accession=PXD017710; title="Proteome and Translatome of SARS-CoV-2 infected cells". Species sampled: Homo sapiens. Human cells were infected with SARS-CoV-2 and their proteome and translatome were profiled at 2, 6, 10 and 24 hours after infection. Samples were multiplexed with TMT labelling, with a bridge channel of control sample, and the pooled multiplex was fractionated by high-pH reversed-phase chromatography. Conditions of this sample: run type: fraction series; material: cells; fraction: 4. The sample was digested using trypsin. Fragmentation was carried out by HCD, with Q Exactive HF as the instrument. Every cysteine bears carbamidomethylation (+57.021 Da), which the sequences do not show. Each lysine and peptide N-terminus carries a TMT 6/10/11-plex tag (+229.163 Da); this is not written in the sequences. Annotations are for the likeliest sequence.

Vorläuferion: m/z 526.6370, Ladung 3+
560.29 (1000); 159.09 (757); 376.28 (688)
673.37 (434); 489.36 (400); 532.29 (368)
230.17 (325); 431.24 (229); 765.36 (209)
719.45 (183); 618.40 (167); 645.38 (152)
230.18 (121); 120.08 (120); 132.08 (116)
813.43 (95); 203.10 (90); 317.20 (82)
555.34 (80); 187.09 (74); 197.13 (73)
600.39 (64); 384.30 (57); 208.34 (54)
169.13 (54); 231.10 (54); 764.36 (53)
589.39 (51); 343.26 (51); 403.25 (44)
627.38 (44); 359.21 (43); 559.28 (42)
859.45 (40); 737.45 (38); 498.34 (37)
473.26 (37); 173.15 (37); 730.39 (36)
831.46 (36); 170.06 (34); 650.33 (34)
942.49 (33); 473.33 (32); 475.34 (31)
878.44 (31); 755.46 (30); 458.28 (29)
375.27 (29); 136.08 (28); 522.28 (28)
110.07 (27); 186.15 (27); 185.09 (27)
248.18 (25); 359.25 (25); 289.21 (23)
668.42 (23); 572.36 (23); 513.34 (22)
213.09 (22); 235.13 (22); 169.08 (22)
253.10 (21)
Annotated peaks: 376.28 y1 +K; 489.36 y2 +I; 618.40 y3 +E; 719.45 y4 +T; 317.20 b1 +S; 431.24 b2 +N; 560.29 b3 +E; 673.37 b4 +L; 859.45 b5 +W; 359.25 y1-NH3; 600.39 y3-H2O; 942.49 b6-H2O; 289.21 a1; 403.25 a2; 532.29 a3; 645.38 a4; 831.46 a5; 203.10 int TE-CO; 213.09 int TE-H2O; 231.10 int TE; 159.09 imm. W; 230.17 whole tag
Leading candidate: SNELWTEIK
Certainty: 0.99
Modifications: only the fixed ones; Theoretical neutral mass: 1576.8867 Da; Intensity explained: 72%; Backbone bonds with an ion: 8 of 8; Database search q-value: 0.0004; Source protein: Exportin-2 (CSE1L, P55060); Position in protein: 166-174; Species: Homo sapiens; Precursor neutral mass: 1576.889 Da
Another precursor seems to contribute: EYQDLLNVK (3+, m/z 527.31): 475.34 y2; 522.28 b2; 589.39 y3; 650.33 b3; 765.36 b4; 878.44 b5